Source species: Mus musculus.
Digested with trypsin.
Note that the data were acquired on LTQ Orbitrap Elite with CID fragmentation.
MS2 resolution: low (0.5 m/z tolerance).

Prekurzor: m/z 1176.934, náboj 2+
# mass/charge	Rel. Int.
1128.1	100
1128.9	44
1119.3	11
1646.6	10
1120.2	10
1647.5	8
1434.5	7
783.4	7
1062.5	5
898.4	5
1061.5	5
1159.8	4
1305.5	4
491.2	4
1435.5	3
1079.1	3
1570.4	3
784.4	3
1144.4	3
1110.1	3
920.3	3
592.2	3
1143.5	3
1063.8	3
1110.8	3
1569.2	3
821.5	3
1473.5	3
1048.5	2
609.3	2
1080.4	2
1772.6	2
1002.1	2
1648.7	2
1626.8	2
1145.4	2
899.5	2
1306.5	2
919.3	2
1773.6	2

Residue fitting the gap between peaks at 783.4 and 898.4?
Difference 115.0, in line with aspartate (D) (residue mass 115.0).

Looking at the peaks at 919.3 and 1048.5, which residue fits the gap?
Gap 129.2: glutamate (E), residue mass 129.0.

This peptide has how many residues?
20 residues long.

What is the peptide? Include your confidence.
PENAAGS[Phospho]PDEEDYDYESQEK
Chance of being right: 99%

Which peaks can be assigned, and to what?
y4 491.2, b7-H3PO4 609.3, y6 783.4, y6 13C 784.4, b9-H3PO4 821.5, y7 898.4, y7 13C 899.5, b9 919.3, b10 1048.5, y8 1061.5, y19-H2O++ 1119.3, parent-H3PO4++ 1128.1, y10 1305.5, y10 13C 1306.5, y11 1434.5, y11 13C 1435.5, b14 1570.4, y13 1646.6, y13 13C 1647.5, y15-H3PO4 1772.6, y15-H3PO4 13C 1773.6

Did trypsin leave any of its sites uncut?
It has none.

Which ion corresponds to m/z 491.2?
The ion observed at m/z 491.2 is y4. It represents the last 4 residues (SQEK), charge 1+.

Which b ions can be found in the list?
b9, b10 and b14.

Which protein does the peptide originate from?
Microtubule-associated protein 1B (Map1b, P14873), residues 1871 to 1890.